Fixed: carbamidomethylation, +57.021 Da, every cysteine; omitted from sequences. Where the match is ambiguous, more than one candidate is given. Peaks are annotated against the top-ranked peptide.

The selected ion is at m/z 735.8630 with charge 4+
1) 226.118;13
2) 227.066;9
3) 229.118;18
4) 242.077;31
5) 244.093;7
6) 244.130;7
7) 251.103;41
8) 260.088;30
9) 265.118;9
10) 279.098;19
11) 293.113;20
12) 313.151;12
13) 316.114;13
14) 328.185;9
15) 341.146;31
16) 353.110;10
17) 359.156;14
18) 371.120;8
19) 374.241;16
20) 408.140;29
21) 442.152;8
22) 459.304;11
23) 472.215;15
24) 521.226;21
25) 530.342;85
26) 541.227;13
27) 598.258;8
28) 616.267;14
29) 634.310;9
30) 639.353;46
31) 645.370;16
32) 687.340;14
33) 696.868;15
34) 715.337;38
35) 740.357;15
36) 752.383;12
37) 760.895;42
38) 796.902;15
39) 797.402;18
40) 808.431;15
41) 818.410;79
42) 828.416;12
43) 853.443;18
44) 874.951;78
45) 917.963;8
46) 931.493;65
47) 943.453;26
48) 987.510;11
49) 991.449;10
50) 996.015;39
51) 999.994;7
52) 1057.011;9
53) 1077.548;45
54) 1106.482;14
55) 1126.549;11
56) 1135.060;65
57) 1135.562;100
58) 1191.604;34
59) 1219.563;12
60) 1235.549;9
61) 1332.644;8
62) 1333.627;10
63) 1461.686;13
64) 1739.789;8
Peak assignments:
* 459.304 = y4
* 530.342 = y5 +A
* 645.370 = y6 +D
* 808.431 = y7 +Y
* 639.353 = y11++
* 696.868 = y12++ +D
* 760.895 = y13++ +Q
* 818.410 = y14++ +D
* 874.951 = y15++ +I
* 931.493 = y16++ +L
* 996.015 = y17++ +E
* 1077.548 = y18++ +Y
* 1135.060 = y19++ +D
* 1191.604 = y20++ +I
* 316.114 = b3 +AED
* 752.383 = y13-NH3++
* 987.510 = y17-NH3++
* 1126.549 = y19-NH3++
* 541.227 = b6-H2O
* 226.118 = int(GSV-H2O)
* 229.118 = int(ID)
* 242.077 = int(DGS-H2O)
* 244.093 = int(DQ)
* 244.130 = int(GSV)
* 251.103 = int(DY-CO)
* 260.088 = int(DGS)
* 265.118 = int(YE-CO)
* 279.098 = int(DY)
* 293.113 = int(YE)
* 328.185 = int(VID)
* 359.156 = int(DGSV)
* 408.140 = int(DYE)
* 472.215 = int(DARE)
* 521.226 = int(IDYE)
* 1135.562 = y19++ isotope
Best candidate: AEDGSVIDYELIDQDARELYDAGVKR 99%
PTMs: none; Precursor mass error: +2.7 ppm; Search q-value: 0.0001; From protein: Annexin A2 (Anxa2, P07356); Protein positions: 180-205; Stretches of unproven order: A1-D3, G4-V6, A16-L19, G23-R26

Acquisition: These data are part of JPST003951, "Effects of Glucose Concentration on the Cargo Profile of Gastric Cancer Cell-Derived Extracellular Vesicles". Derived from Mus musculus. Sample conditions: strain: GAN-KP gastric cancer cells; material: extracellular vesicles from conditioned medium. Cleavage enzyme: trypsin. Acquired on Q Exactive.